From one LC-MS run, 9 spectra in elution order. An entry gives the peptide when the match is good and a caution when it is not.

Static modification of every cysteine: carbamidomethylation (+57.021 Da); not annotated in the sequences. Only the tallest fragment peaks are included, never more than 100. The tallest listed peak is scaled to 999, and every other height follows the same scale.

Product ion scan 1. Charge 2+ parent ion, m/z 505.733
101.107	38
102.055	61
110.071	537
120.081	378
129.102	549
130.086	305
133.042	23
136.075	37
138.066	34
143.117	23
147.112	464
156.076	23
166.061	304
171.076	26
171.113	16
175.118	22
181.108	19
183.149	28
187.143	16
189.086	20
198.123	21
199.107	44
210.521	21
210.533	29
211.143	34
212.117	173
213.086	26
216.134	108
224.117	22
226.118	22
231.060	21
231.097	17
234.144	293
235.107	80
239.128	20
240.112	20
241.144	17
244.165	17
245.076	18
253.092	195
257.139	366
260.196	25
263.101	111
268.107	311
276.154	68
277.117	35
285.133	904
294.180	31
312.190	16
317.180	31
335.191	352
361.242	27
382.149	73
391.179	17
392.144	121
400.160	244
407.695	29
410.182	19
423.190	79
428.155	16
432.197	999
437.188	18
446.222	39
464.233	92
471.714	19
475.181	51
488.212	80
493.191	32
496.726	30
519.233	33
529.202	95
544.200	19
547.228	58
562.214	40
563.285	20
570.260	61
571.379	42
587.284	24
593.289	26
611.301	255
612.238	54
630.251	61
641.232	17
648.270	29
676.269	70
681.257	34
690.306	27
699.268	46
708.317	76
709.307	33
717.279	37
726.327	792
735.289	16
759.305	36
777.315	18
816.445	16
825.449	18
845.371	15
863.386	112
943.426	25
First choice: FHDETAYK
Probability correct: 90%
Matched intensity: 66%
Protein: Stabilizer of axonemal microtubules 1-like (LOC116296715, A0A6P8I6I3)
Precursor neutral mass: 1009.451 Da
What each peak is:
Imm-K: 101.11
Imm-E: 102.06
Imm-H: 110.07
Imm-F: 120.08
y1-H2O: 129.10
y1-NH3: 130.09
Imm-Y: 136.08
y1: 147.11
int(ET-H2O): 213.09
int(ET): 231.10
int(AY): 235.11
int(DE): 245.08
int(HD): 253.09
a2: 257.14
b2: 285.13
b3-H2O: 382.15
b3: 400.16
y7-H2O++: 423.19
y7++: 432.20
precursor-H2O++: 496.73
b4: 529.20
y5-H2O: 593.29
y5: 611.30
b5-H2O: 612.24
b5: 630.25
y6-H2O: 708.32
y6-NH3: 709.31
y6: 726.33
y7-H2O: 845.37
y7: 863.39

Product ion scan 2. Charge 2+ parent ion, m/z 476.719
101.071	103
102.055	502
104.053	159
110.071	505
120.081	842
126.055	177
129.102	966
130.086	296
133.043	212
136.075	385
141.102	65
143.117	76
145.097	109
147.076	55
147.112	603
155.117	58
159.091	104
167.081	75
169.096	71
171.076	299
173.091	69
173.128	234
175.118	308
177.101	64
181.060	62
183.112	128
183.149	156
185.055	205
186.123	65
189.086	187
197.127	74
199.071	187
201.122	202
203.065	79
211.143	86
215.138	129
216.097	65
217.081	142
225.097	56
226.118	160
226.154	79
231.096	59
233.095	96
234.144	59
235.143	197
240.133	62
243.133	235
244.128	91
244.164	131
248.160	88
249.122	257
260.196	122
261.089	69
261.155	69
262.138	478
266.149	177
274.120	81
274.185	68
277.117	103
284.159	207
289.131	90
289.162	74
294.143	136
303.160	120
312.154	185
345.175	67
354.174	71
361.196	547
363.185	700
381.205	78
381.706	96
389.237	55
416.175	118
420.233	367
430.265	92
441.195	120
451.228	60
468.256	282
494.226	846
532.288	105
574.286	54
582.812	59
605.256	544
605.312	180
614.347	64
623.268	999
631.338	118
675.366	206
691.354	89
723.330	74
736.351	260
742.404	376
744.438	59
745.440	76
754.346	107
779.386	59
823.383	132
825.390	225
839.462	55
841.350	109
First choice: ESIEMTDK
Probability correct: 99%
Matched intensity: 39%
Protein: Lipoxygenase homology domain-containing protein 1-like (LOC116308302, A0A6P8J4E4)
Precursor neutral mass: 951.423 Da
What each peak is:
a1: 102.06
Imm-M: 104.05
y1-H2O: 129.10
y1-NH3: 130.09
y1: 147.11
a2: 189.09
b2-H2O: 199.07
b2: 217.08
y2-H2O: 244.13
y2: 262.14
b3-H2O: 312.15
y3-H2O: 345.18
y3: 363.19
b4-H2O: 441.20
y4: 494.23
y5-H2O: 605.26
y5: 623.27
y6: 736.35
y7: 823.38

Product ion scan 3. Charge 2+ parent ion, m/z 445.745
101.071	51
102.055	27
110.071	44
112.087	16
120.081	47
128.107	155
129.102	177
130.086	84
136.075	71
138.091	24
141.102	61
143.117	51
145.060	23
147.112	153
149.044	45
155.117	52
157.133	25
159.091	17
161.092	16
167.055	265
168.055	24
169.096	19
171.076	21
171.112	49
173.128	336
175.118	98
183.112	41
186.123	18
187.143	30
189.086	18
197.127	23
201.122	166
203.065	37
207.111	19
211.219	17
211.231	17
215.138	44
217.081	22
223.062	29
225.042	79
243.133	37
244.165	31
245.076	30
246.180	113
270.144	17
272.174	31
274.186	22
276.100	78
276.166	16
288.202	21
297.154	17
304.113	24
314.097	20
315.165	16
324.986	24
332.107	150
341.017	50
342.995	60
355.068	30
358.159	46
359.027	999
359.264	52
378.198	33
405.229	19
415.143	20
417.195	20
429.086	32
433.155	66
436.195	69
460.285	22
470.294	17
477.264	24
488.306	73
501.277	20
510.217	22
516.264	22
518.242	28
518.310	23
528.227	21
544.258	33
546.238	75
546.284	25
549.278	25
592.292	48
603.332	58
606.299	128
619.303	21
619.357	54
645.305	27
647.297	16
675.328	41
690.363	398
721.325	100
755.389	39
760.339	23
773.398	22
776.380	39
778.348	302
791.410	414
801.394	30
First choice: VTSDELVK
Probability correct: 99%
Matched intensity: 36%
Protein: Carboxylic ester hydrolase (LOC116299093, A0A6P8I6I9)
Precursor neutral mass: 889.475 Da
What each peak is:
Imm-E: 102.06
y1-H2O: 129.10
y1-NH3: 130.09
y1: 147.11
a2: 173.13
b2-H2O: 183.11
b2: 201.12
y2: 246.18
b3-H2O: 270.14
int(TSD): 304.11
int(SDE-H2O): 314.10
int(SDE): 332.11
int(DEL): 358.16
y3: 359.26
int(TSDE): 433.16
y4-H2O: 470.29
y4: 488.31
y5: 603.33
b6: 645.31
y6: 690.36
y7-H2O: 773.40
y7: 791.41

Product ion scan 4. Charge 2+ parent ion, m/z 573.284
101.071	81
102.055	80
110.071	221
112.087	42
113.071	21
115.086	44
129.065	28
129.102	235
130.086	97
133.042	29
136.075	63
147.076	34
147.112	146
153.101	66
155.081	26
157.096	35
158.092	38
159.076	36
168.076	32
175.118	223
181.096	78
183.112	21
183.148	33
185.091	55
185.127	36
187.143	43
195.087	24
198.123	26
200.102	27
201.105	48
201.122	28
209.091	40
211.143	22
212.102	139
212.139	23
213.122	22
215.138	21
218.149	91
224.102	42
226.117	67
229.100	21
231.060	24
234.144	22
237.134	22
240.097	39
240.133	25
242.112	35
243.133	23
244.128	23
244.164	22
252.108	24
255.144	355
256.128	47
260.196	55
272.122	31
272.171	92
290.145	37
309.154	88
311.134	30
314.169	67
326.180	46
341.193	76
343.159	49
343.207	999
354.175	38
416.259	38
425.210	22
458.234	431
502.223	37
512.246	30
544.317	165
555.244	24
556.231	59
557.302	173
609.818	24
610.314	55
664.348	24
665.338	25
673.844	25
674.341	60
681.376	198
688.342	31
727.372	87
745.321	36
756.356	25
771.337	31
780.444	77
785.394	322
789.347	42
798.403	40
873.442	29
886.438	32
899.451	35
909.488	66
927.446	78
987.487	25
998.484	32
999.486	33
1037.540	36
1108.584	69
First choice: unassigned
Precursor neutral mass: 1144.553 Da

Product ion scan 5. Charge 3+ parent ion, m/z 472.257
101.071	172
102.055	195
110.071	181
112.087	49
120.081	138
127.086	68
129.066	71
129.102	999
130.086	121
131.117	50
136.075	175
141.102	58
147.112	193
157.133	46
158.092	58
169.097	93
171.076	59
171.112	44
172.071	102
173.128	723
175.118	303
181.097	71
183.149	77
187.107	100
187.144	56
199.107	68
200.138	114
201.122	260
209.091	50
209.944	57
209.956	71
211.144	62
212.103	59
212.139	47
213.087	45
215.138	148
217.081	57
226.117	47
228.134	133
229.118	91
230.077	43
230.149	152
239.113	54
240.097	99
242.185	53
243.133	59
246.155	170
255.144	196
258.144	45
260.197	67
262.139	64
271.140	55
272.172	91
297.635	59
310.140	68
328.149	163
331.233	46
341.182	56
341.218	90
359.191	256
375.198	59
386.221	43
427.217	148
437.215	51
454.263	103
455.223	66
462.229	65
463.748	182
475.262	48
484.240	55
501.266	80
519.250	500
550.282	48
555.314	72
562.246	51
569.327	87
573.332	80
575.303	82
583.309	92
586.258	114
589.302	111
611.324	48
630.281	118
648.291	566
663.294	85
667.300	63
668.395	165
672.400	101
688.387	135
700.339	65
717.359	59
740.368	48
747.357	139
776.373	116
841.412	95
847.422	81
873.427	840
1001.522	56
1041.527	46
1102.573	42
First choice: LKPTEVVEGSEAR
Probability correct: 99%
Matched intensity: 20%
Protein: Titin-like isoform X3 (LOC116288075, A0A6P8HDK5)
Precursor neutral mass: 1413.749 Da
What each peak is:
Imm-E: 102.06
Imm-R-NH3: 112.09
y1-NH3: 158.09
y1: 175.12
b2: 242.19
y2: 246.16
y3: 375.20
y4: 462.23
y5: 519.25
b5: 569.33
y6-H2O: 630.28
y6: 648.29
b6: 668.40
y7: 747.36
Apparently also in the isolation window: TVITKPLTEEER (3+), giving b2 201.12, y4 562.25, y5 663.29, y6 776.37, y7 873.43, y8 1001.52, y9 1102.57

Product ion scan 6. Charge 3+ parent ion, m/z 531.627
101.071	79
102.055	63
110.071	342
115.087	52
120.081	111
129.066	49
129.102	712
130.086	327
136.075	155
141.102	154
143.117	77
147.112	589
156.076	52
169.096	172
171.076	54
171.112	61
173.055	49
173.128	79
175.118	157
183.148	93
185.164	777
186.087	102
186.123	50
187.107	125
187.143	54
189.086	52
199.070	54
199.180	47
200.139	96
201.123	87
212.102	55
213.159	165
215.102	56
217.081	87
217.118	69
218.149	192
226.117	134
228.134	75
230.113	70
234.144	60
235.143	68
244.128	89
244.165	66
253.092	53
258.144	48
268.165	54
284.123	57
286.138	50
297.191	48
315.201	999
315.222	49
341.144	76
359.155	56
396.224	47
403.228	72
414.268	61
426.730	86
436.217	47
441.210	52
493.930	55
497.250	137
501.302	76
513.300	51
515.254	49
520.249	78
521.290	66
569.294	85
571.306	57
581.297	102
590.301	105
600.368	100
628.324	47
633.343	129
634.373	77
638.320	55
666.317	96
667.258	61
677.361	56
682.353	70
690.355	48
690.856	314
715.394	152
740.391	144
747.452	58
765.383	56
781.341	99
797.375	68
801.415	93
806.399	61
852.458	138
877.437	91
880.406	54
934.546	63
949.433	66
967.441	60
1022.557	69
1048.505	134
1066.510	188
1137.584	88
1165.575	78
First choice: unknown
Precursor neutral mass: 1591.859 Da

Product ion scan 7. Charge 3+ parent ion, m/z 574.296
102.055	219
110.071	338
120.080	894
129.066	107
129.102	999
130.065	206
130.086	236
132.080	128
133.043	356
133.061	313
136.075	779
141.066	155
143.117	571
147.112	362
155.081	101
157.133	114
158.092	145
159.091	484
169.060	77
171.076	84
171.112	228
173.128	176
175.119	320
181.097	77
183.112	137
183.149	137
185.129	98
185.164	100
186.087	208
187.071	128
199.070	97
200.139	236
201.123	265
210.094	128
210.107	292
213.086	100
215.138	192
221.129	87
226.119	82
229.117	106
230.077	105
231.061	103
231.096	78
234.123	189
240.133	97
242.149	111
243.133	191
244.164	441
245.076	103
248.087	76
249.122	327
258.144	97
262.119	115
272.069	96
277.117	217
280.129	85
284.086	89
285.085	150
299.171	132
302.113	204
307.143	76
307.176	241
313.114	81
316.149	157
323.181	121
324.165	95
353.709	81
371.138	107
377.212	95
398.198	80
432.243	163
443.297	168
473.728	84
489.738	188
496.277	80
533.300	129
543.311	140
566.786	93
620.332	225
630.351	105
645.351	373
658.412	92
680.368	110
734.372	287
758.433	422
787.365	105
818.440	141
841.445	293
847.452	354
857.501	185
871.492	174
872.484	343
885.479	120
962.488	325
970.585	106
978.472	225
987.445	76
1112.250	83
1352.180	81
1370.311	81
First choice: not identified
Precursor neutral mass: 1719.866 Da

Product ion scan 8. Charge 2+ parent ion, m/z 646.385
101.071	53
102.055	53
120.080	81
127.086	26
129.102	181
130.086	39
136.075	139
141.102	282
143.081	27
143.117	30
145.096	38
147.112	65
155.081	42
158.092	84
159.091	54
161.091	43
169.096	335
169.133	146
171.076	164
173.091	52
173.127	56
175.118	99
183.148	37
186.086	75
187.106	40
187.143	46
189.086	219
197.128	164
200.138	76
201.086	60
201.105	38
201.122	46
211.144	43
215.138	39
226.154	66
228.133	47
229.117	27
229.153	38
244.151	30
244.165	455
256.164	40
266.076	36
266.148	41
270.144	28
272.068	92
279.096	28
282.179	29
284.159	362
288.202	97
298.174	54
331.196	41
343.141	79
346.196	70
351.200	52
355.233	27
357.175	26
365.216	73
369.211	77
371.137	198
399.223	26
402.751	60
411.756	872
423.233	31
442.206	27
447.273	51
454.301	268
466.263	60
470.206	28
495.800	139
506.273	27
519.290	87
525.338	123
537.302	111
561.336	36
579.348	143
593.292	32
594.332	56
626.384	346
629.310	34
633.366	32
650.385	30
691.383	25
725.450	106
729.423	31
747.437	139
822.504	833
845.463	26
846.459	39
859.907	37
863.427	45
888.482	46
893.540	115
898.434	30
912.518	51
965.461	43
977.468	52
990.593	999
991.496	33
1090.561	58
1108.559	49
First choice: no confident match
Precursor neutral mass: 1290.755 Da

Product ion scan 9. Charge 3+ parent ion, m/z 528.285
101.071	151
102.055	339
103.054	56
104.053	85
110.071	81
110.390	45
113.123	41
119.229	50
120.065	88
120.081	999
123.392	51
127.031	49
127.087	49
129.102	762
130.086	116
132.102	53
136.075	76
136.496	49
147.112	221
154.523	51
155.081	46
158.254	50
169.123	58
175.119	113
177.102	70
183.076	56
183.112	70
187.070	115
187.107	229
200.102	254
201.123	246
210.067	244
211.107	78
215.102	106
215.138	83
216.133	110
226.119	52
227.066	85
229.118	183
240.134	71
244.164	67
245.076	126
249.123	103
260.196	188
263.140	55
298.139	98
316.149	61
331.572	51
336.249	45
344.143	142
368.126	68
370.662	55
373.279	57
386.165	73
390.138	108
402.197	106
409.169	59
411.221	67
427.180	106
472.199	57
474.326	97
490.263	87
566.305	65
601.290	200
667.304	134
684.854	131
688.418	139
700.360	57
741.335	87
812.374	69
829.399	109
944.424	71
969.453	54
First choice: no peptide assigned
Precursor neutral mass: 1581.833 Da

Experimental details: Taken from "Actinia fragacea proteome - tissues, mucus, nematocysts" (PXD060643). The sample material stems from Actinia fragacea. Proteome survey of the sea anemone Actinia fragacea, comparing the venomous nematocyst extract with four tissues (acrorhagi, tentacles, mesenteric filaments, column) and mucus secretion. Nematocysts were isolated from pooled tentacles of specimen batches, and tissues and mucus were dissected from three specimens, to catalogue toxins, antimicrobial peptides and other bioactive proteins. Recorded for this sample: extract: SDT buffer protein extract, trypsin digest. Peptides were produced with trypsin as the protease. Tandem mass spectra were obtained on Q Exactive HF.